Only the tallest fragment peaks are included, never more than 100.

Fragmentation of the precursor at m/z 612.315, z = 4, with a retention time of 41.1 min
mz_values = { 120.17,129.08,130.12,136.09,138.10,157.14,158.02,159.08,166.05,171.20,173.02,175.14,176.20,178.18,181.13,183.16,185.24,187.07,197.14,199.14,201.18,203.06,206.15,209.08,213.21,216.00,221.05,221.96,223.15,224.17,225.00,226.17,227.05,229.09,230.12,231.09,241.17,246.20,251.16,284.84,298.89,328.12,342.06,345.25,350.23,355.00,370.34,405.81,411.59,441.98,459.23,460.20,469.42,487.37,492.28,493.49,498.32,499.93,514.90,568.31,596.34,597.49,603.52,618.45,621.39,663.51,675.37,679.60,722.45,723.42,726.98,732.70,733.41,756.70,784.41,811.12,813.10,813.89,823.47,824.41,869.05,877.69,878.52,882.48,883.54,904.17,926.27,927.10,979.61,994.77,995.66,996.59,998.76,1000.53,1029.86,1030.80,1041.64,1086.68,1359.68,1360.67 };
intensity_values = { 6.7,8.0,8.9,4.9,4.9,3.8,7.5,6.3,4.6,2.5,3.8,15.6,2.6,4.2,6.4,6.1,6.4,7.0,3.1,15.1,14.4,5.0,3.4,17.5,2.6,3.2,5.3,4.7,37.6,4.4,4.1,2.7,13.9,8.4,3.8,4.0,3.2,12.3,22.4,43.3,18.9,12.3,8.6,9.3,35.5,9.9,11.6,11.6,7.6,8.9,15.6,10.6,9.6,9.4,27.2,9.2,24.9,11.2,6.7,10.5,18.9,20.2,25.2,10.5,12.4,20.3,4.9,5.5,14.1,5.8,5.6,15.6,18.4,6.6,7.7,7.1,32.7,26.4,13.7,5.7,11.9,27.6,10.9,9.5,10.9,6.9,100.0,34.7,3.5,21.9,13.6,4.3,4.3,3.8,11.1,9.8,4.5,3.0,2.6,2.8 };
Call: HIHAHPELGRQEFATTEFVAR
Certainty: confident
Also possible: none
Mods: none
Calculated monoisotopic mass: 2445.2302 Da
Explained intensity: 40%
Bond coverage: 13 of 20
Precursor neutral mass: 2445.231 Da
Stretches of unproven order: H1-I2, H3-A4, L8-E12, F13-A14
Matched peaks: {"Imm-F": 120.17, "y1-H2O": 157.14, "y1": 175.14, "a2": 223.15, "y2": 246.20, "b2": 251.16, "b5++": 298.89, "y3": 345.25, "b4": 459.23, "b12+++": 469.42, "y4": 492.28, "a5": 568.31, "b5": 596.34, "y5": 621.39, "y17+++": 663.51, "b6-H2O": 675.37, "y6": 722.45, "y6 M+1": 723.42, "y14++": 813.10, "y7": 823.47, "y7 M+1": 824.41, "y15++": 877.69, "y16++": 926.27, "y17++": 994.77, "y9": 1041.64}

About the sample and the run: Organism of origin: Mycolicibacterium smegmatis. Conditions of this sample: material: whole cells; medium: Middlebrook 7H9; time: mid-exponential phase (OD600 0.8); genotype: wild type. The enzyme used for digestion was trypsin. Note that the instrument was Orbitrap Fusion. Fragment masses are of low resolution, good to about 0.5 m/z.